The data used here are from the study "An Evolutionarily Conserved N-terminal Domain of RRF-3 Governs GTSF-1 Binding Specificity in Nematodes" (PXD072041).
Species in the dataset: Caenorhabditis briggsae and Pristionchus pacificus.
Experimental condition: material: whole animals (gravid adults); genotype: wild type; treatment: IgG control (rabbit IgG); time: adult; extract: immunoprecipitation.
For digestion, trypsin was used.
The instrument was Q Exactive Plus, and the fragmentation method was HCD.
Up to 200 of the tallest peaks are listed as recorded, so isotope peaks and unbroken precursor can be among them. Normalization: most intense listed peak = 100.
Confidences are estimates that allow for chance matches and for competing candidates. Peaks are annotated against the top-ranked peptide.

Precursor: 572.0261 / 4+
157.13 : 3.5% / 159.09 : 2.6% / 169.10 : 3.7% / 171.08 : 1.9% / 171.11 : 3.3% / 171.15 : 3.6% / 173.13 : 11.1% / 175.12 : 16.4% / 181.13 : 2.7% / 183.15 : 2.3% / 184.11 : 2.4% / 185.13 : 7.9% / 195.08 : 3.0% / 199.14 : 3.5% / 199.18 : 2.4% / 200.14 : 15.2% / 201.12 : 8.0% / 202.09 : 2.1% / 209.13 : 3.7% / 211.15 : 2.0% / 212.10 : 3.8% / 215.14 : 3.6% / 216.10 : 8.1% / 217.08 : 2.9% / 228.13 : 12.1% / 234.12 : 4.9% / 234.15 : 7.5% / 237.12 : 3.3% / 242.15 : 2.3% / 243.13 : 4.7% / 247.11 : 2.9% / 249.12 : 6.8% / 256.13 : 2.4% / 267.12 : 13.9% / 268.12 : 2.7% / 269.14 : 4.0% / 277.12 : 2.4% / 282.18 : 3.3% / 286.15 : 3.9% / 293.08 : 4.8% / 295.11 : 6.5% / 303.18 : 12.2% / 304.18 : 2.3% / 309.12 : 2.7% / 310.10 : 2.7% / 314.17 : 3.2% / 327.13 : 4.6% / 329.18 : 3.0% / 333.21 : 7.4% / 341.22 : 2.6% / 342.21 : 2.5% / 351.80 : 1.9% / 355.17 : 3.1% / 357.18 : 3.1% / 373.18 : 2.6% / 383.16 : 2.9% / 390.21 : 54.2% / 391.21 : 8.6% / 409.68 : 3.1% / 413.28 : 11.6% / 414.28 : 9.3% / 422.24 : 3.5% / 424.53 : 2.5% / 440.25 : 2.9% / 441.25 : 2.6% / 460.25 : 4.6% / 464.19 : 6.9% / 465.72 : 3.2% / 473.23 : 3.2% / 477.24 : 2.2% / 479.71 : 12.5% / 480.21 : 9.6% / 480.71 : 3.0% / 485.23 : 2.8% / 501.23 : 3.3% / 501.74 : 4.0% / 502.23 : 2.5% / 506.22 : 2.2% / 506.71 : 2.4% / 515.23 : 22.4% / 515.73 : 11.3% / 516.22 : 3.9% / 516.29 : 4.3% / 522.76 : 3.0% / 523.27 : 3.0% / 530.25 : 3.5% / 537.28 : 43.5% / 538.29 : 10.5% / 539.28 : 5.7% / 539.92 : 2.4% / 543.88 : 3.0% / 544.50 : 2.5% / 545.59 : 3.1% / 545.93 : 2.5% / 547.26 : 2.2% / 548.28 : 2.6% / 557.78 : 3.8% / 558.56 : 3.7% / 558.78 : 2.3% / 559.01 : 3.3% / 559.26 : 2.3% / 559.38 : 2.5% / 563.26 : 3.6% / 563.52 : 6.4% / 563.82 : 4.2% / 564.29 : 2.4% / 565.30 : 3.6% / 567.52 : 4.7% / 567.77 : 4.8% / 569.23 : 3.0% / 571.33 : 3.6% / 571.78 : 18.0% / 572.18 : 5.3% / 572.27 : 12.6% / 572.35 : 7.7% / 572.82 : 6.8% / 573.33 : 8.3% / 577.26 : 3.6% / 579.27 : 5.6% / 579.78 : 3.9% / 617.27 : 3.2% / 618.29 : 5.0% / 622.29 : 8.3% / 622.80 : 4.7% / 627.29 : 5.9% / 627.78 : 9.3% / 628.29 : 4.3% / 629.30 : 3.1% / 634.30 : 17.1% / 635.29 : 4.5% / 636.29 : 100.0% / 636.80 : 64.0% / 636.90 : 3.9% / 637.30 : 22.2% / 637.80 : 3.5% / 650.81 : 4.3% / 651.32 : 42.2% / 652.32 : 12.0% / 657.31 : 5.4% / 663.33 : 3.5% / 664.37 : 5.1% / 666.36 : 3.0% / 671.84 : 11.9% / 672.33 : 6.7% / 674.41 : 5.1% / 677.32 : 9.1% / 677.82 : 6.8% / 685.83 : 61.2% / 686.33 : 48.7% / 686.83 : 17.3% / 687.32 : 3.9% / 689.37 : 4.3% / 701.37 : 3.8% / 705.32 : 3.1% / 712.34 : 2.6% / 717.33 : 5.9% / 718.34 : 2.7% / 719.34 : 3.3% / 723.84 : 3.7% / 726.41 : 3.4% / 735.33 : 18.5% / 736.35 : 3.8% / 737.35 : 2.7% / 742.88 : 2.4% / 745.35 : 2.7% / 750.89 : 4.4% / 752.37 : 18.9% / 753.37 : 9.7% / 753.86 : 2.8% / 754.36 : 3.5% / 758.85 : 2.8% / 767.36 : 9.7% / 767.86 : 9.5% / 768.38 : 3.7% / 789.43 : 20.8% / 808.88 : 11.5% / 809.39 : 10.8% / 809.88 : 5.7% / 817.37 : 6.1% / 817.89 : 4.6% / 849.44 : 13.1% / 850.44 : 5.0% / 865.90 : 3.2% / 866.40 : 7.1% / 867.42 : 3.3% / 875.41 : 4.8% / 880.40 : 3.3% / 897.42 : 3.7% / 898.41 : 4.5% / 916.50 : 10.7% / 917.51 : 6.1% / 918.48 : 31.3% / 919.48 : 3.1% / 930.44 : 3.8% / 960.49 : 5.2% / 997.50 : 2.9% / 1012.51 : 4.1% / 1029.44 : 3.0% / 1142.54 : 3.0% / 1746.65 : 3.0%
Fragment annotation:
- 157.13: internal AI-CO
- 175.12: y1
- 184.11: a2
- 185.13: internal AI
- 195.08: b2-NH3
- 212.10: b2
- 215.14: internal IE-CO
- 216.10: internal TN
- 243.13: internal IE
- 269.14: y4 2+
- 286.15: y2-NH3
- 303.18: y2
- 304.18: y2 isotope
- 309.12: b3-H2O
- 310.10: b3-NH3
- 314.17: internal AIE
- 327.13: b3
- 373.18: y3-NH3
- 390.21: y3
- 391.21: y3 isotope
- 424.53: b11 3+
- 464.19: b4
- 479.71: b8 2+
- 480.21: b8 2+ isotope
- 480.71: b8 2+ 2nd isotope
- 515.23: b9 2+
- 515.73: b9 2+ isotope
- 537.28: y4
- 538.29: y4 isotope
- 545.59: b14 3+
- 545.93: b14 3+ isotope
- 563.26: b10-NH3 2+
- 567.52: parent-H2O 4+
- 567.77: parent-NH3 4+
- 627.29: b11-H2O 2+
- 627.78: b11-NH3 2+
- 628.29: b11-NH3 2+ isotope
- 634.30: y5-NH3
- 635.29: y5-NH3 isotope
- 636.29: b11 2+
- 636.80: b11 2+ isotope
- 637.30: b11 2+ 2nd isotope
- 637.80: b11 2+ 3rd isotope
- 651.32: y5
- 652.32: y5 isotope
- 677.32: b12-NH3 2+
- 685.83: b12 2+
- 686.33: b12 2+ isotope
- 686.83: b12 2+ 2nd isotope
- 752.37: y6
- 753.37: y6 isotope
- 758.85: b13-NH3 2+
- 767.36: b13 2+
- 767.86: b13 2+ isotope
- 808.88: b14-H2O 2+
- 817.89: b14 2+
- 865.90: b15-H2O 2+
- 897.42: y7-H2O
- 898.41: y7-NH3
- 1142.54: b10
Assignment: NPDHPYPHAIEVYTNFSQR (almost certain, 99%)
PTMs: none | Formula: C103H145N29O31 | Error: +4.0 ppm | Cleavages seen: 14 of 18 | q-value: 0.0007 | From protein: Cytochrome P450 (WBGene00113077, A0A2A6B2H4) | Protein's organism: Pristionchus pacificus | Order not fixed by the main ion series: N1-P2, P5-H8